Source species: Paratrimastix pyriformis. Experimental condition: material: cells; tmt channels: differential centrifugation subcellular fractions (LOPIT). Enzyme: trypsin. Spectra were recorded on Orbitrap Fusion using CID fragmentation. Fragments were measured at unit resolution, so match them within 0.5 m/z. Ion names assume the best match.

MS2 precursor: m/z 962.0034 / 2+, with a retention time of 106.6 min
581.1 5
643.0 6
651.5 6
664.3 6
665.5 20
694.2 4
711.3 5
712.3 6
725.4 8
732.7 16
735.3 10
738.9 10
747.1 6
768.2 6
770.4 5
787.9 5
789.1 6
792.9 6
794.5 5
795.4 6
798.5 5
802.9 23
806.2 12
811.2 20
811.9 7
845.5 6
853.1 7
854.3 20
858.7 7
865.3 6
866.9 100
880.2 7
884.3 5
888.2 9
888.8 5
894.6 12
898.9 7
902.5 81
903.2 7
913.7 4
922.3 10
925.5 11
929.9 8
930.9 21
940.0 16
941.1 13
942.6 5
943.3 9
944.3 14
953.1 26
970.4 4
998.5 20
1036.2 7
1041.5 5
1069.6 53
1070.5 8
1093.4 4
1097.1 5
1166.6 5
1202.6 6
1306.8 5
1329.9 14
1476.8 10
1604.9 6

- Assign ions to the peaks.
  y7 (854.3), y8 +A (925.5), b4 (711.3), b6 +TW (998.5), b7 +A (1069.6), b8 +P (1166.6), b9 +Y (1329.9), b9^2 (665.5), b10 +F (1476.8), b10^2 (738.9), b11 +Q (1604.9), b11^2 (802.9), b12^2 +Q (866.9), b13^2 +A (902.5), y9-H2O (1093.4), b5-H2O (794.5), b5-NH3 (795.4), precursor-H2O^2 (953.1), b7 iso1 (1070.5)

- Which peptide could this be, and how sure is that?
  [TMT6plex]-ERPVTWAPYFQQAT
Probability correct: 0.99

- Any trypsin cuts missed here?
  Missed cleavages: none.

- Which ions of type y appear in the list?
  y7 and y8.

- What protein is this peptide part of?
  Viral life cyclerelated protein (PAPYR_4930, A0ABQ8UIS8), residues 150 to 163.

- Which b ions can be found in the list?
  b4, b6, b7, b8, b9, b10, b11, b12 and b13.